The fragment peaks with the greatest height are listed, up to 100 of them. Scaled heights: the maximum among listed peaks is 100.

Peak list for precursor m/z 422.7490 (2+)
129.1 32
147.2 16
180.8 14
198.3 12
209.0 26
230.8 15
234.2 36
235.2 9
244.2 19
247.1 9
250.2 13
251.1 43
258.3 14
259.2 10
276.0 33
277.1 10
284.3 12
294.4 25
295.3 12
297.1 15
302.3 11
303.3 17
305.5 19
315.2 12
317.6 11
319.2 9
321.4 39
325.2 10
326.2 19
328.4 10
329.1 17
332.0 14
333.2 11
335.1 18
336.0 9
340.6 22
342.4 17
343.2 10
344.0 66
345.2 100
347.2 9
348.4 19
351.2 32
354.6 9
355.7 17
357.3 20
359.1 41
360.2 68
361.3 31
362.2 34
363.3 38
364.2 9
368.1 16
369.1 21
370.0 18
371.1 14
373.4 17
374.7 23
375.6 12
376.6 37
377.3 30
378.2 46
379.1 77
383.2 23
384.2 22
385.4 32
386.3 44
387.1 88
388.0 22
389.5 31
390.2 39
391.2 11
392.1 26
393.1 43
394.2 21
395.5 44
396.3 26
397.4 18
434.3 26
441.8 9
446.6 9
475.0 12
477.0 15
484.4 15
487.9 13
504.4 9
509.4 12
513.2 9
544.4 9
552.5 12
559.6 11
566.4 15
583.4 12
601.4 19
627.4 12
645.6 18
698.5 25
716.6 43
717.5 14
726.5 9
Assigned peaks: 147.2 = y(1) +K; 244.2 = y(2) +P; 345.2 = y(3) +T; 544.4 = y(6) +GAA; 716.6 = y(8) +AT; 601.4 = b(7); 698.5 = b(8) +P; 129.1 = y(1)-18; 717.5 = y(8) M+1
Proposed sequence: KATGAATPK, possible
Measured neutral mass: 843.483 Da

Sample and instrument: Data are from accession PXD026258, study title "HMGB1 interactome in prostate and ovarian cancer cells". The sample material stems from Homo sapiens. Sample conditions: material: cancer cells. enzyme=trypsin. Fragmentation by CID; spectra measured on LTQ Orbitrap Velos. MS2 resolution: low (0.5 m/z tolerance).